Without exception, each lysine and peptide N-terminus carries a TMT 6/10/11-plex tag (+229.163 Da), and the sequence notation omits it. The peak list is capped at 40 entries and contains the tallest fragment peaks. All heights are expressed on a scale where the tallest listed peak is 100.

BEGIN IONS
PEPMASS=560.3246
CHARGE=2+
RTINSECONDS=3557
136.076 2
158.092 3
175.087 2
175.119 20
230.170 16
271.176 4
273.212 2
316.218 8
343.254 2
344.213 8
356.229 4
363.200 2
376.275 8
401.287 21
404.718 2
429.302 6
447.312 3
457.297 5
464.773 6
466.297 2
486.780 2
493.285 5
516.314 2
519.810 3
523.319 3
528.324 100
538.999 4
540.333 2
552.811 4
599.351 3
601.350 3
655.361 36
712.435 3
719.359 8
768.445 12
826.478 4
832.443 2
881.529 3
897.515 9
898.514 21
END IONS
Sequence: NLM[Oxidation]DIIR
How sure: 0.99
Close rivals: none
Modified residues: oxidation on M3; Monoisotopic mass: 1118.6321 Da; Explained intensity: 74%; Cleavages seen: 6 of 6; Stretches of unproven order: none
Peak identities: 158.09 (y1-NH3) | 175.12 (y1) | 230.17 (whole tag) | 271.18 (y2-NH3) | 316.22 (a1) | 344.21 (b1) | 401.29 (y3) | 429.30 (a2) | 457.30 (b2) | 516.31 (y4) | 528.32 (precursor-CH4SO²⁺) | 540.33 (b3-CH4SO) | 599.35 (y5-CH4SO) | 655.36 (b4-CH4SO) | 712.44 (y6-CH4SO) | 719.36 (b4) | 768.45 (b5-CH4SO) | 832.44 (b5) | 881.53 (b6-CH4SO)

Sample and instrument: Species sampled: Drosophila melanogaster. The sample: run type: fraction series; strain: w1118; material: thorax (skeletal muscle), male; mixed conditions: age 1 week and 8 weeks; fraction: 6. The digesting enzyme was trypsin. Setup: Orbitrap Fusion, HCD.